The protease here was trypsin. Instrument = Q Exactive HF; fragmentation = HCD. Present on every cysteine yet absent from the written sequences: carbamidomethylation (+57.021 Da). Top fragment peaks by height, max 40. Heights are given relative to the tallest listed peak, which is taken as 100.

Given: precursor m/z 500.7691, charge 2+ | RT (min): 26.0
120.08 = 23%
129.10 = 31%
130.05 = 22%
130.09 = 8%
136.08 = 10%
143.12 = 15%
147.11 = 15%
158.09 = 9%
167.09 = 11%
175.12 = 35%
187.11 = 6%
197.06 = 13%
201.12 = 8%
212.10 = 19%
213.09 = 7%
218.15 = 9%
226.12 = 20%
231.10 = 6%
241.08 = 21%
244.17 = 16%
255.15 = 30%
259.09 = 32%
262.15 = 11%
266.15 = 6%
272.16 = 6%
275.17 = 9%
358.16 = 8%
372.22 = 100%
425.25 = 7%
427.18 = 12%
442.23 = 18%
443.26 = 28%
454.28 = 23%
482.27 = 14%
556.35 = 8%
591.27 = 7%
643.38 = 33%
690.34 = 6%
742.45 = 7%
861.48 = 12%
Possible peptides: {"[Formyl]-TEVSIAPGAK": 0.90}
Molecular formula: C43H73N11O16; Error: -0.0 ppm; Intensity explained: 55%; Bond coverage: 9 of 9
Annotated peaks: 129.10 y1-H2O; 130.05 b1; 130.09 y1-NH3; 147.11 y1; 187.11 int. VS; 201.12 y2-NH3; 218.15 y2; 226.12 int. APG; 231.10 a2; 241.08 b2-H2O; 259.09 b2; 275.17 y3; 358.16 b3; 372.22 y4; 427.18 b4-H2O; 443.26 y5; 556.35 y6; 643.38 y7